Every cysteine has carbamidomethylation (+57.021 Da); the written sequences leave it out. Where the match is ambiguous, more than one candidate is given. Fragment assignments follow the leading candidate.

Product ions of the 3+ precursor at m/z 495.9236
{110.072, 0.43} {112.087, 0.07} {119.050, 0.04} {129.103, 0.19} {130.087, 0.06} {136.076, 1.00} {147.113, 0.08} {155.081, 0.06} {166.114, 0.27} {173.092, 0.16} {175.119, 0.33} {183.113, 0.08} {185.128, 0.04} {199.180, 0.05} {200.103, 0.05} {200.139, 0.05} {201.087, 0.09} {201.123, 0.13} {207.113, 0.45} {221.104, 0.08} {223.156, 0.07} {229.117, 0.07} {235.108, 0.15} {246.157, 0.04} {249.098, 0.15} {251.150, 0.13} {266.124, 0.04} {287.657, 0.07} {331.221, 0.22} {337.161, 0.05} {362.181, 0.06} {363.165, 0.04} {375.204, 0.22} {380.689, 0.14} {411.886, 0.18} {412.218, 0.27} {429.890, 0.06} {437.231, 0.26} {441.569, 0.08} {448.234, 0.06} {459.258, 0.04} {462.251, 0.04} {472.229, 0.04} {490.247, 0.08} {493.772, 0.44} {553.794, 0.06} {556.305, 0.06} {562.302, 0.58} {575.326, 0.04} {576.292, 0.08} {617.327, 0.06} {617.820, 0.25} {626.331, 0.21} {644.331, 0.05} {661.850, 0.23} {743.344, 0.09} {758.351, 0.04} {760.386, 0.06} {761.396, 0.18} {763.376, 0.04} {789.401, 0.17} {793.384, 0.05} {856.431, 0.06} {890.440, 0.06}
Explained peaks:
immonium Y: 136.08
y9++: 562.30
a2: 207.11
y8++: 493.77
immonium H: 110.07
y1: 175.12
y2++: 166.11
y7++: 437.23
y10-NH3++: 617.82
y11++: 661.85
y9+++: 375.20
y2: 331.22
y10++: 626.33
b2: 235.11
y6++: 380.69
internal HL: 251.15
y6-NH3: 743.34
y11+++: 441.57
p-NH3+++: 490.25
internal HL-CO: 223.16
y4++: 287.66
immonium R-NH3: 112.09
y7-NH3: 856.43
y9-NH3++: 553.79
y10-H2O++: 617.33
internal AQ: 200.10
internal AQH: 337.16
internal QH: 266.12
b3: 363.17
Best hit: YAQHLIGEQDRR, very strong, 99%
PTMs: none
Molecular formula: C63H100N22O20
Error: +0.4 ppm
Bonds covered: 9 of 11
Protein match: CBS domain protein (MXAN_4236, Q1D4L2)
Taxon: Myxococcus xanthus
Precursor neutral mass: 1484.749 Da
Order not fixed by the main ion series: G7-E8, Q9-D10

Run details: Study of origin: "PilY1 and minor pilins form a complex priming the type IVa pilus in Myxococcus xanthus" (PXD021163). organism=Myxococcus xanthus DK 1622. The sample: strain: DK1622 derivative. Protein digestion was performed with trypsin. The data come from Q Exactive.